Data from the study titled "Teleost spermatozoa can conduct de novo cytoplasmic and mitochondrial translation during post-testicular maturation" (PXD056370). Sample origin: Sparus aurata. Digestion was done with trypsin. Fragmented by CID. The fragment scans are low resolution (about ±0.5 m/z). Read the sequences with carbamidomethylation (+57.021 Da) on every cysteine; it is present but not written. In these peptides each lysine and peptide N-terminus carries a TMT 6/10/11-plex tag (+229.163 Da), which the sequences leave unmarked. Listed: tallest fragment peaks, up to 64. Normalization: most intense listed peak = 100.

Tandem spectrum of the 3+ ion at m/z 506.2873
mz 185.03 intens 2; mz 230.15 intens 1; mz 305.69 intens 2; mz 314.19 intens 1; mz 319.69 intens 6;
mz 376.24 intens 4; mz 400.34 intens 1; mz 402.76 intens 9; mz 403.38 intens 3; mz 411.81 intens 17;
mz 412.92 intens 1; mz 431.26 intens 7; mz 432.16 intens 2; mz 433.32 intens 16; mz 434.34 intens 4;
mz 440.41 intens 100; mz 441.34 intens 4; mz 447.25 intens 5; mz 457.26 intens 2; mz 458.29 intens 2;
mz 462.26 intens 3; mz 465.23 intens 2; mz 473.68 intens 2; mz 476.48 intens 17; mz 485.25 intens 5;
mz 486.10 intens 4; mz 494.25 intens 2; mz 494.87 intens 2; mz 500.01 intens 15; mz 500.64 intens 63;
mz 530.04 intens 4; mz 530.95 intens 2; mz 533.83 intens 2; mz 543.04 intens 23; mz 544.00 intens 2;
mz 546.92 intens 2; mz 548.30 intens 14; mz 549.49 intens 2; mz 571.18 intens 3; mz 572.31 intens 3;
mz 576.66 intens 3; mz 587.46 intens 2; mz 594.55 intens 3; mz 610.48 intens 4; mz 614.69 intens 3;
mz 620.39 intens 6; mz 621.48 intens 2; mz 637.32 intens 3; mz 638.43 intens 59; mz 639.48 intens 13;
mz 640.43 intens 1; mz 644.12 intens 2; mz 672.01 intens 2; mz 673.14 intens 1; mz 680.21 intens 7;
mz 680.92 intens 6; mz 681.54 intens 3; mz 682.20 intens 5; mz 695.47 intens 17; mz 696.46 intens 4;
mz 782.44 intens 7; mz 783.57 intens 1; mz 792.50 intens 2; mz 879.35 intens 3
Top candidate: VATHPSFDGK (99%)
Modified residues: only the fixed ones | Error: -3.3 ppm | Intensity explained: 75% | Cleavages seen: 6 of 9 | Observed mass: 1515.840 Da
Interpreted peaks:
- b(4)++, 319.69
- y(1), 376.24
- b(6)-H2O++, 402.76
- b(6)++, 411.81
- y(2), 433.32
- y(2) iso1, 434.34
- y(6)++, 440.41
- b(7)-H2O++, 476.48
- b(7)++, 485.25
- parent-H2O+++, 500.64
- b(8)++, 543.04
- y(3), 548.30
- y(3) iso1, 549.49
- b(4)-H2O, 620.39
- b(4)-H2O iso1, 621.48
- b(4), 638.43
- b(4) iso1, 639.48
- y(4), 695.47
- y(4) iso1, 696.46
- y(5), 782.44
- y(5) iso1, 783.57